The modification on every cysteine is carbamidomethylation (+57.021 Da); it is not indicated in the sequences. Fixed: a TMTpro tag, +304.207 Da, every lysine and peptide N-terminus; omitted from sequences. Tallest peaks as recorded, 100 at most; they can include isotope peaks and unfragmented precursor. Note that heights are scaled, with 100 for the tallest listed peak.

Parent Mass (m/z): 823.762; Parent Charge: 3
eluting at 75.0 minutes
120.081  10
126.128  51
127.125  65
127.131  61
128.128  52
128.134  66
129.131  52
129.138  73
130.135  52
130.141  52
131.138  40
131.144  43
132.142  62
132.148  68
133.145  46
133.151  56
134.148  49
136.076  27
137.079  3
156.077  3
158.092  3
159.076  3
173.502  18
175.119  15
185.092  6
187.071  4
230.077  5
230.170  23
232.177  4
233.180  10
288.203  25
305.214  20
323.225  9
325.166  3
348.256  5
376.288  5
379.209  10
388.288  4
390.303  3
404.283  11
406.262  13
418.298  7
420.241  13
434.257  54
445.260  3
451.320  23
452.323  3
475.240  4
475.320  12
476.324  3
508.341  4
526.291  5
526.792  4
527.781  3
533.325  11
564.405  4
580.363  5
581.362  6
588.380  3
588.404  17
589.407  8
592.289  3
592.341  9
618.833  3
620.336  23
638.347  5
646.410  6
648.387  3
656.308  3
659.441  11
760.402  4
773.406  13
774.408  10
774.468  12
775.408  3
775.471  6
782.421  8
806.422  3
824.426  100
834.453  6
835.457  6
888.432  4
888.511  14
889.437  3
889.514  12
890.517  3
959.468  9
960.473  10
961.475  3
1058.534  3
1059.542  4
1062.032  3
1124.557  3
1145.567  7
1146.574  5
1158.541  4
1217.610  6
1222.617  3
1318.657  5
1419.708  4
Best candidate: VALADNYTTASVADGLQHYR
Certainty: 99%
PTMs: only the fixed ones
Formula: C102[13C]7H170N28[15N]2O35
Share of listed intensity explained: 69%
Bond coverage: 13 of 19
Protein match: E3 ubiquitin/ISG15 ligase TRIM25 (Trim25, Q6P7B3)
Neutral mass: 2468.264 Da
Annotated peaks: 126.128: reporter, 127.125: reporter, 127.131: reporter, 128.128: reporter, 128.134: reporter, 129.131: reporter, 129.138: reporter, 130.135: reporter, 130.141: reporter, 131.138: reporter, 131.144: reporter, 132.142: reporter, 132.148: reporter, 133.145: reporter, 133.151: reporter, 134.148: reporter, 136.076: imm(Y), 137.079: imm(Y) M+1, 158.092: y1-NH3, 175.119: y1, 305.214: intact tag, 376.288: a1, 379.209: int LQH, 404.283: b1, 475.240: y3, 475.320: b2, 476.324: b2 M+1, 588.404: b3, 589.407: b3 M+1, 659.441: b4, 773.406: y6, 774.408: y6 M+1, 774.468: b5, 775.408: y6 M+2, 775.471: b5 M+1, 888.432: y7, 888.511: b6, 889.437: y7 M+1, 889.514: b6 M+1, 890.517: b6 M+2, 959.468: y8, 960.473: y8 M+1, 961.475: y8 M+2, 1058.534: y9, 1145.567: y10, 1146.574: y10 M+1

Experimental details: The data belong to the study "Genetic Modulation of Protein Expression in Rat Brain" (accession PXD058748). Derived from Rattus norvegicus. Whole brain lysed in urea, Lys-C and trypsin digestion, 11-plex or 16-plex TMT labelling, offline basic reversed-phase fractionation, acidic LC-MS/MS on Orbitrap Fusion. Sample conditions: material: whole brain. Enzyme used for proteolysis: trypsin. MS/MS on Orbitrap Fusion, fragmentation by HCD.